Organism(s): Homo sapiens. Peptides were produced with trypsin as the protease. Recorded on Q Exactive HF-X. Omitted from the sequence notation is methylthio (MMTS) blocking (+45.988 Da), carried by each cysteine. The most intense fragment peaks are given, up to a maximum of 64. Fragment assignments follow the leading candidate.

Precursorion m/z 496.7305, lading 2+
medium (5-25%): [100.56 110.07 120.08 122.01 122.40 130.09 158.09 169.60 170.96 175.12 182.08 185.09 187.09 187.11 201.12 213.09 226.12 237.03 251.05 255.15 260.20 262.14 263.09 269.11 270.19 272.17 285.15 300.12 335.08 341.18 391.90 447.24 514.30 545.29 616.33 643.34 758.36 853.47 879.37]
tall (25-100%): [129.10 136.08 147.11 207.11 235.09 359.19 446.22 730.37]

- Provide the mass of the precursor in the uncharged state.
  991.446 Da, which is the difference m/z − 1.00728 multiplied by 2.

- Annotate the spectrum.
    129.10 y_1-H2O
  130.09 y_1-NH3
  147.11 y_1
  185.09 int SP
  187.11 int VS
  213.09 int PD
  235.09 a_2
  262.14 y_2
  263.09 b_2
  285.15 int NAV
  300.12 int SPD
  335.08 int CNA
  341.18 y_3-H2O
  359.19 y_3
  446.22 y_4
  545.29 y_5
  616.33 y_6
  730.37 y_7
  879.37 y_8

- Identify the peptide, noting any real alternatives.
  ICNAVSPDK (very strong)

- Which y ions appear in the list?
  y1, y2, y3, y4, y5, y6, y7 and y8.

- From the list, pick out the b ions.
  b2.